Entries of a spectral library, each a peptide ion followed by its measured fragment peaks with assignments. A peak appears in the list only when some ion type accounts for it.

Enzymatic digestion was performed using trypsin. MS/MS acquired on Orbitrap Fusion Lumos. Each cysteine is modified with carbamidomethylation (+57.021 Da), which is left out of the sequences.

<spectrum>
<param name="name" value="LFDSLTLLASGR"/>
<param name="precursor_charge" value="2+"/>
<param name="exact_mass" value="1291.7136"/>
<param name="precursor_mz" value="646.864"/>
<mzs>120.080 175.118 215.140 232.140 233.165 261.158 302.144 319.170 332.123 350.135 376.186 390.210 445.207 503.292 616.375 717.424 830.508 917.542 1032.568 1179.640</mzs>
<intensities>39.0 7.2 3.7 3.8 50.0 16.7 4.9 7.8 5.6 5.1 12.5 19.9 7.1 28.2 27.2 85.6 19.4 41.6 100.0 8.4</intensities>
<ann>"F immonium" "y1" "internal LT" "y2" "a2" "b2" "y3-NH3" "y3" "internal FDS-H2O" "internal FDS" "b3" "y4" "b4-H2O" "y5" "y6" "y7" "y8" "y9" "y10" "y11"</ann>
</spectrum>
ID confidence: almost certain, 99%